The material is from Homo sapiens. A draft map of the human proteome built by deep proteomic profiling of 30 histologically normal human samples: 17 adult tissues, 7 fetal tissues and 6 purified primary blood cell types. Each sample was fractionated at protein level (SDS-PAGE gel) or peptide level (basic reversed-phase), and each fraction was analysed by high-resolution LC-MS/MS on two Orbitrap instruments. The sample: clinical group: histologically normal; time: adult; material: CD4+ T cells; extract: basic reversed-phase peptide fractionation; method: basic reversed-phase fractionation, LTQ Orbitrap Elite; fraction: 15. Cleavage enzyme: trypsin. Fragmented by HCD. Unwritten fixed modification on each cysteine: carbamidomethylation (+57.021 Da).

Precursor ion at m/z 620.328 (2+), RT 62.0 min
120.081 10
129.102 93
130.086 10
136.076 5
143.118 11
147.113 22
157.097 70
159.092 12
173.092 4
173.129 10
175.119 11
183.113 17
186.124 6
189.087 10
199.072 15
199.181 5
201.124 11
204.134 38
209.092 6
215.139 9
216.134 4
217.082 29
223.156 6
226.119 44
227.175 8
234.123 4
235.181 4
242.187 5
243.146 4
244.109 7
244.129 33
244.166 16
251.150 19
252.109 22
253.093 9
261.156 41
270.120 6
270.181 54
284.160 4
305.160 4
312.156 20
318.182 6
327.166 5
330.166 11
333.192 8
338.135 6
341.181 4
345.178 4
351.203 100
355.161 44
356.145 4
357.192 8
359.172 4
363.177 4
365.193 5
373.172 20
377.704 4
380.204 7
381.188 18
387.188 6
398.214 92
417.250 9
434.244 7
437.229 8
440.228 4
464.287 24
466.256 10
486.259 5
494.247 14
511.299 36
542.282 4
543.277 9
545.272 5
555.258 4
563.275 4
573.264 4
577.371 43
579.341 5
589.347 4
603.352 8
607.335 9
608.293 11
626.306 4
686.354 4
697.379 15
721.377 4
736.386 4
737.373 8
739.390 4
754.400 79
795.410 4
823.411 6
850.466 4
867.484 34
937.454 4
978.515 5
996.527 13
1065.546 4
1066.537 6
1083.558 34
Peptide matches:
  [Carbamyl]-LSELGWLHNK, very strong
Mods: carbamylation on the N-terminus | Elemental formula: C56H86N16O16 | Calculated mass: 1238.6408 Da | Backbone bonds with an ion: 9 of 9 | Protein match: Gamma-tubulin complex component 3 (TUBGCP3, Q96CW5) | Location: 294-303 | Species: Homo sapiens | Measured neutral mass: 1238.641 Da | Stretches of unproven order: none
Assignments: y1 at 147.113, y2 at 261.156, y3 at 398.214, y4 at 511.299, y5 at 697.379, y6 at 754.400, y6^2 at 377.704, y7 at 867.484, y7^2 at 434.244, y8 at 996.527, y9 at 1083.558, y9^2 at 542.282, b1 at 157.097, b2 at 244.129, b3 at 373.172, b4 at 486.259, b5 at 543.277, y1-17 at 130.086, y2-18 at 243.146, y3-18 at 380.204, y3-17 at 381.188, y6-17 at 737.373, y8-18 at 978.515, y9-18 at 1065.546, y9-17 at 1066.537, b2-18 at 226.119, b3-18 at 355.161, a1 at 129.102, a2 at 216.134, a3 at 345.178, SE-28 internal at 189.087, SE-18 internal at 199.072, SE internal at 217.082, LH-28 internal at 223.156, GW internal at 244.109, LH internal at 251.150, HN internal at 252.109, SEL-18 internal at 312.156, SEL internal at 330.166, LGW internal at 357.192, LHN internal at 365.193, SELG internal at 387.188, WLH internal at 437.229, GWLH internal at 494.247, imm. W at 159.092